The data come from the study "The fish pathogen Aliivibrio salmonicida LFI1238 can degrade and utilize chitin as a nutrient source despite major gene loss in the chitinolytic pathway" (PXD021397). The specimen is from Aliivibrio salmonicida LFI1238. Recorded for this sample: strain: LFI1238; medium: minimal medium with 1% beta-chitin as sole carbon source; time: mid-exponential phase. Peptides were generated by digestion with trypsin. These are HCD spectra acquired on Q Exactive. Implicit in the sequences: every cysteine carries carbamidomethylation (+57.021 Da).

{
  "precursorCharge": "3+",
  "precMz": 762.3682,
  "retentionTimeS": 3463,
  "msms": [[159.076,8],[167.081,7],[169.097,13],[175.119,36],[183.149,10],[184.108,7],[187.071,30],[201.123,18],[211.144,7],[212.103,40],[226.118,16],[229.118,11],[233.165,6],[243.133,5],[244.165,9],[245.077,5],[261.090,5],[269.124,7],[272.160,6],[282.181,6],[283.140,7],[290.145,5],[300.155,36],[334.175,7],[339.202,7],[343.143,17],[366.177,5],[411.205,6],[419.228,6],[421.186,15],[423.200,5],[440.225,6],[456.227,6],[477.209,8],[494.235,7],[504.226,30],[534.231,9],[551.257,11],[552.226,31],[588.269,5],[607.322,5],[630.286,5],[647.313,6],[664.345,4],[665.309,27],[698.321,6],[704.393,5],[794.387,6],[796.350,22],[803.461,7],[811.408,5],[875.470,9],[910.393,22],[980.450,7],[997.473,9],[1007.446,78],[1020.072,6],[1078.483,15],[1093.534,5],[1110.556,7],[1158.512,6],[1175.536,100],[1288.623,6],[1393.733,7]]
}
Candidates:
- GELFGPNGPQLPAPNMLMMDR (near certain, 99%)
Modifications: none
Share of listed intensity explained: 79%
Bond coverage: 13 of 20
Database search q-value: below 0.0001
Peak identities:
| m/z | ion |
|---|---|
| 175.119 | y1 |
| 290.145 | y2 |
| 421.186 | y3 |
| 552.226 | y4 |
| 665.309 | y5 |
| 796.350 | y6 |
| 910.393 | y7 |
| 1007.446 | y8 |
| 504.226 | y8²⁺ |
| 1078.483 | y9 |
| 1175.536 | y10 |
| 588.269 | y10²⁺ |
| 1288.623 | y11 |
| 187.071 | b2 |
| 300.155 | b3 |
| 997.473 | b10 |
| 1110.556 | b11 |
| 1158.512 | y10-NH3 |
| 980.450 | b10-NH3 |
| 1093.534 | b11-NH3 |
| 159.076 | a2 |
| 272.160 | a3 |
| 169.097 | int PA |
| 183.149 | int LP-CO |
| 184.108 | int PN-CO |
| 211.144 | int LP |
| 212.103 | int PN |
| 226.118 | int PQ |
| 243.133 | int EL |
| 269.124 | int GPN |
| 282.181 | int LPA |
| 283.140 | int GPQ |
| 339.202 | int PQL |
| 343.143 | int PNM |
| 366.177 | int PNGP |
| 456.227 | int PNML |
| 494.235 | int PNGPQ |
| 607.322 | int PNGPQL |